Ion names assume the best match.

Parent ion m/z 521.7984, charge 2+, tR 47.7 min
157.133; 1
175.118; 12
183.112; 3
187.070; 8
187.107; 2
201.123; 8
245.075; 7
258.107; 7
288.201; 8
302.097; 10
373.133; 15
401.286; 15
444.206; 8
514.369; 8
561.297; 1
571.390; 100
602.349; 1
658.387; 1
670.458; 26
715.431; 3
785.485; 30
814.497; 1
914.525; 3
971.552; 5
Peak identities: y1+ (175.118), internal GE (187.070), internal EN(+0.98) (245.075), b3+ (258.107), y2+ (288.201), internal GEN(+0.98) (302.097), b4+ (373.133), y3+ (401.286), y4+ (514.369), y5+ (571.390), y6+ (670.458), y7+ (785.485), y8+ (914.525), y9+ (971.552)
Top hit: AGEN(+0.98)VGLLLR, probability 99%
Formula: C45H79N13O15 | Calculated mass: 1041.5819 Da | Precursor error: +0.4 ppm | Matched intensity: 90% | Bonds covered: 9 of 9 | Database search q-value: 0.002 | Residues the ladder does not order: none

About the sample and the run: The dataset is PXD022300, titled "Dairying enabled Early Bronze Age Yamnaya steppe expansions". Proteins were subjected to digestion with trypsin. Spectra from Q Exactive HF.